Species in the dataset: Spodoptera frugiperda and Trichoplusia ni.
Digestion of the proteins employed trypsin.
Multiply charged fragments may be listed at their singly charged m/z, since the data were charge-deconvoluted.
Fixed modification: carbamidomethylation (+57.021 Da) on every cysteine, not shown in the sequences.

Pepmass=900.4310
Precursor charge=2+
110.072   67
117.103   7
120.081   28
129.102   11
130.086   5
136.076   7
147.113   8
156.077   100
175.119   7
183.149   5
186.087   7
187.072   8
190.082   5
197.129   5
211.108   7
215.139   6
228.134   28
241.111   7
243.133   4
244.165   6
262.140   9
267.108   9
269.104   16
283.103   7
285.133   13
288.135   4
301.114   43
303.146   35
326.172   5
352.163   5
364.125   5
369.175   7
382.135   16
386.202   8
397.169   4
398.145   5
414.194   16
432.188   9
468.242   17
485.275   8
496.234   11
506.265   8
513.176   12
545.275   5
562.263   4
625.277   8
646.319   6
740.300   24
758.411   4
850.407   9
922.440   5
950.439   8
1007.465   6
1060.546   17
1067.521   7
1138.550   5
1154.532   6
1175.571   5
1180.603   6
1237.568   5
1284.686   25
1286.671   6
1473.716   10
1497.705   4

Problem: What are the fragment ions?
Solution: y1 156.077, y2 303.146, y3 432.188, y4 545.275, y5 646.319, y7 850.407, y9 1060.546, y10 1175.571, b2 228.134, b4 496.234, b5 625.277, b6 740.300, b8 950.439, b9 1007.465, b10 1154.532, b13 1497.705, y2-H2O 285.133, b2-NH3 211.108, b11-H2O 1237.568, a4 468.242, a8 922.440, TL-H2O internal 197.129, TL internal 215.139, LE internal 243.133, HE internal 267.108, DPI internal 326.172, HED-H2O internal 364.125, HED internal 382.135, QMH internal 397.169, MHED internal 513.176, imm. H 110.072, imm. F 120.081

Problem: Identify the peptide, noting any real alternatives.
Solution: VQMHEDPIGFTLEFH
Confidence: fairly high, 90%